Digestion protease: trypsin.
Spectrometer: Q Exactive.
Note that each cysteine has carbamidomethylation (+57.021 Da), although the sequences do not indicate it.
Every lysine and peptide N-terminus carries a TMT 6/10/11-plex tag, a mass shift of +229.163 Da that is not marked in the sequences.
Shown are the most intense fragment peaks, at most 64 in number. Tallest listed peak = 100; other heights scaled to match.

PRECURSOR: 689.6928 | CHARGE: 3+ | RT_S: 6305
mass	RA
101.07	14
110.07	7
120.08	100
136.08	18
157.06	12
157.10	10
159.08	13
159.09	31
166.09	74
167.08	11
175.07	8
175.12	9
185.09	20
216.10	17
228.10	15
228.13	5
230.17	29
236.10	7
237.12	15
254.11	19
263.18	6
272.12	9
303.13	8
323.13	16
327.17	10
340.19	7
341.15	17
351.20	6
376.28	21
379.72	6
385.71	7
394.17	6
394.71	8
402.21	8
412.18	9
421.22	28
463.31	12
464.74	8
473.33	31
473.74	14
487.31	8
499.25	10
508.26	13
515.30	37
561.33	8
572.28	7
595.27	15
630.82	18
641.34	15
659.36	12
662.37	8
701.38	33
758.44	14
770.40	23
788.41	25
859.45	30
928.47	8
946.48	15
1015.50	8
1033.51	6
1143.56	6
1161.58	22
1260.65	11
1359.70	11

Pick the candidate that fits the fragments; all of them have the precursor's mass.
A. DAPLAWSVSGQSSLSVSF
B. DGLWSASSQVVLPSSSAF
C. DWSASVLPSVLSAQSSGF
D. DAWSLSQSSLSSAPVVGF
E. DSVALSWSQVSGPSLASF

DGLWSASSQVVLPSSSAF (B). Matched b and y ions: 1 for A, 12 for B, 1 for C, 1 for D and 1 for E.

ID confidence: very strong, 99%
Annotated peaks: {"166.09": "y1", "237.12": "y2", "595.27": "y6", "515.30": "b3", "701.38": "b4", "788.41": "b5", "859.45": "b6", "946.48": "b7", "1033.51": "b8", "1161.58": "b9", "1260.65": "b10", "1359.70": "b11", "770.40": "b5-H2O", "928.47": "b7-H2O", "1015.50": "b8-H2O", "1143.56": "b9-H2O", "487.31": "a3", "157.06": "internal SS-H2O", "157.10": "internal PS-CO", "159.08": "internal SA", "175.07": "internal SS", "185.09": "internal PS", "216.10": "internal SQ", "228.13": "internal QV", "254.11": "internal PSS-H2O", "272.12": "internal PSS", "303.13": "internal SSQ", "101.07": "immonium Q", "120.08": "immonium F", "159.09": "immonium W", "230.17": "whole tag"}